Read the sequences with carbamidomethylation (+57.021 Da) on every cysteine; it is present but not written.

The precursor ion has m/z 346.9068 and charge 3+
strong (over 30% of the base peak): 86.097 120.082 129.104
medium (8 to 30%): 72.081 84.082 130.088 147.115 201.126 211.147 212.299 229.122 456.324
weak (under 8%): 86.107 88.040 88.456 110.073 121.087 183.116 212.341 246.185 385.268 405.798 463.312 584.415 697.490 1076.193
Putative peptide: LDLLKPIVK
How sure: 99%
Calculated mass: 1037.6849 Da
Error: +13.2 ppm
Intensity explained: 78%
Bonds covered: 7 of 8
From protein: FERM, ARHGEF and pleckstrin domain-containing protein 1 (FARP1, Q9Y4F1)
Specificity: one end was not made by the enzyme
Order not fixed by the main ion series: P6-I7
Fragment matches: 72.08 -> imm. V; 84.08 -> imm. K-NH3; 86.10 -> imm. L/I; 88.04 -> imm. D; 129.10 -> y1-H2O+; 130.09 -> y1-NH3+; 147.12 -> y1+; 201.13 -> a2+; 211.15 -> internal PI; 229.12 -> b2+; 246.19 -> y2+; 405.80 -> y7++; 456.32 -> y4+; 463.31 -> y8++; 584.42 -> y5+; 697.49 -> y6+

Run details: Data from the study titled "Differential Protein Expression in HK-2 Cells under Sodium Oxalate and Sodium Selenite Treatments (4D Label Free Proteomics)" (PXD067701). The sample comes from Homo sapiens. Experimental condition: strain: HK-2; material: cells. Enzyme: trypsin. Run on Q Exactive, fragmented with HCD.